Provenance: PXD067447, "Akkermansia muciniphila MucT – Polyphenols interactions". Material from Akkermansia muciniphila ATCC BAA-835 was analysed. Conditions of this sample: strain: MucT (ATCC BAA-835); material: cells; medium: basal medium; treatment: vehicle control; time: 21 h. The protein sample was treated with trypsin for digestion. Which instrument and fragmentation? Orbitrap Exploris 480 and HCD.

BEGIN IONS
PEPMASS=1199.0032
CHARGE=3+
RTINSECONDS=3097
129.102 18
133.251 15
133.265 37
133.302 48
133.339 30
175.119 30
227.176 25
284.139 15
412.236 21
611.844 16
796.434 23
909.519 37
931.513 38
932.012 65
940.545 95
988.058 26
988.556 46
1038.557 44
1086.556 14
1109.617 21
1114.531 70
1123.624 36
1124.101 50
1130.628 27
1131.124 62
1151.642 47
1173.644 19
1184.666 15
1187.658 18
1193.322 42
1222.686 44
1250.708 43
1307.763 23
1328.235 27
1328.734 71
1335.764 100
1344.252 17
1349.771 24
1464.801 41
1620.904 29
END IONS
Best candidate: ILITVERDPANLPWKDLGVDVVLESTGLFTKR (0.90)
Modifications: none
Formula: C164H268N42O48
Theoretical neutral mass: 3593.9821 Da
Precursor error: +1.6 ppm
Cleavages seen: 13 of 31
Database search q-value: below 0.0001
Source protein: Glyceraldehyde-3-phosphate dehydrogenase (Amuc_1417, B2UKW7)
Residues: 71-102
Taxon: Akkermansia muciniphila
Precursor neutral mass: 3593.988 Da
Residues whose order the peaks leave open: I3-D8, P9-N11, P13-D16, G18-V19, S25-K31
Marked peaks:
mz,ion
175.12,y1
227.18,b2
284.14,int(PW)
412.24,int(PWK)
611.84,b11(2+)
909.52,y8
931.51,b16(2+)
932.01,b16(2+) iso1
940.55,b8
988.06,b17(2+)
988.56,b17(2+) iso1
1038.56,y9
1123.62,b20(2+)
1130.63,y20(2+)
1131.12,y20(2+) iso1
1151.64,y10
1193.32,prec-NH3(3+)
1222.69,b11
1250.71,y11
1307.76,a12
1328.24,y24(2+)
1328.73,y24(2+) iso1
1335.76,b12
1349.77,y12
1464.80,y13
1620.90,y15